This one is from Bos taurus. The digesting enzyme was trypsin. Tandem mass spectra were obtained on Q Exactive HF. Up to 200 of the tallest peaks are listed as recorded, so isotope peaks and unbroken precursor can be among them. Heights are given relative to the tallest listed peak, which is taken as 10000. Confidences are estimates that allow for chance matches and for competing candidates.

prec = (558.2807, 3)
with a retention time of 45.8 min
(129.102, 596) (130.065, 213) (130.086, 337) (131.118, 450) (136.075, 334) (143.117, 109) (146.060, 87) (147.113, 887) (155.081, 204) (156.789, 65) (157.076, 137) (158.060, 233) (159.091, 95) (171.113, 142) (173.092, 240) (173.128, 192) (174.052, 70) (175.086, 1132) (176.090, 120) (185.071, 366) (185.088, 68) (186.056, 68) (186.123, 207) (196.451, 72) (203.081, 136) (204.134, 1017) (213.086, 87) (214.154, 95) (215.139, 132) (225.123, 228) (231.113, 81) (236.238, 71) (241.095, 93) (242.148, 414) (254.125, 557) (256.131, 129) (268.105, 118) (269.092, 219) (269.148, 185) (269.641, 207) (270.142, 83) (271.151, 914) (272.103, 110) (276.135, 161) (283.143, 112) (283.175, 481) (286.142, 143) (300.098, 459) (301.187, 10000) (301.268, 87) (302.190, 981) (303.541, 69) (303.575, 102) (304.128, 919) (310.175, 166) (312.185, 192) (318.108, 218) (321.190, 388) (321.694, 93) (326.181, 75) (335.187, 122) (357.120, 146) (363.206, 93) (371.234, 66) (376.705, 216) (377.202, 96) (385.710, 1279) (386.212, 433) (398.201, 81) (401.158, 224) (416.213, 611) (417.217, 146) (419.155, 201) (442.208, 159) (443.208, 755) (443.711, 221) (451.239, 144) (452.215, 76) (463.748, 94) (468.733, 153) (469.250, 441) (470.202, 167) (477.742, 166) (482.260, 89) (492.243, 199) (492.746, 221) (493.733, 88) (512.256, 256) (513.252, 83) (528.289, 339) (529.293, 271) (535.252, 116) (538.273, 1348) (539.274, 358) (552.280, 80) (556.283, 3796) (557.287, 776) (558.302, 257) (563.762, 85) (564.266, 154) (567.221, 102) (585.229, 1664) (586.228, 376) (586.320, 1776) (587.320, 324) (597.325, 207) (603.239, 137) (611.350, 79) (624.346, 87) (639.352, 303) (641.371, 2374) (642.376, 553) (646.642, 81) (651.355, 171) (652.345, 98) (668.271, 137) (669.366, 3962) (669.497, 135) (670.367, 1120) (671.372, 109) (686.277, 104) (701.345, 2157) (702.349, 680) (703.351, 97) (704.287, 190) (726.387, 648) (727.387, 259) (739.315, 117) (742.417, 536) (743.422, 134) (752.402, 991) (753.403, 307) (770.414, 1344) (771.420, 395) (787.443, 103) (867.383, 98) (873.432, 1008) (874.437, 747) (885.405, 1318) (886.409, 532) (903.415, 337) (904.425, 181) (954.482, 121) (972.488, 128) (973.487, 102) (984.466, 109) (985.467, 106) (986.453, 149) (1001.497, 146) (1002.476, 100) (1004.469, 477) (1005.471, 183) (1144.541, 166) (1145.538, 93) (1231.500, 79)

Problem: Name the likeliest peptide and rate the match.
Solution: NRPTSITW[Oxidation]DGLDPGK 90%

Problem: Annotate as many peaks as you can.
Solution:
y1-18: 129.102
y1-17: 130.086
internal GL-28: 143.117
y1: 147.113
internal PG: 155.081
imm. W: 159.091
internal GL: 171.113
y2-18: 186.123
y2: 204.134
internal DP: 213.086
internal IT: 215.139
b2-17: 254.125
b5-18^2: 269.641
b5-18^2 M+1: 270.142
b2: 271.151
internal TW[Oxidation]-28: 276.135
y3-18: 283.175
y3: 301.187
y3 M+1: 302.190
internal TW[Oxidation]: 304.128
internal W[Oxidation]D: 318.108
b6-18^2: 326.181
b6^2: 335.187
b7-18^2: 376.705
b7^2: 385.710
b7^2 M+1: 386.212
y4-18: 398.201
y4: 416.213
y4 M+1: 417.217
internal TW[Oxidation]D: 419.155
y8-18^2: 443.208
y8-18^2 M+1: 443.711
b4-18: 451.239
y8^2: 452.215
b4: 469.250
b8-18^2: 477.742
y9-18^2: 493.733
a5: 528.289
b9-18^2: 535.252
b5-18: 538.273
b5-18 M+1: 539.274
precursor-18^3: 552.280
b5: 556.283
b5 M+1: 557.287
b10-18^2: 563.762
y6: 586.320
y6 M+1: 587.320
a6: 641.371
a6 M+1: 642.376
b6-18: 651.355
b6-17: 652.345
b6: 669.366
b6 M+1: 670.367
b6 M+2: 671.372
y7: 701.345
internal PTSITW[Oxidation]: 702.349
internal PTSITW[Oxidation] M+1: 703.351
a7: 742.417
a7 M+1: 743.422
b7-18: 752.402
b7-18 M+1: 753.403
b7: 770.414
b7 M+1: 771.420
y8-18: 885.405
y8-18 M+1: 886.409
y8: 903.415
y8 M+1: 904.425
b8-18: 954.482
b8: 972.488
b8 M+1: 973.487
y9-18: 986.453
y9: 1004.469
y9 M+1: 1005.471
b10: 1144.541
b10 M+1: 1145.538

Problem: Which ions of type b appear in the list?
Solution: b2, b4, b5, b6, b7, b8 and b10.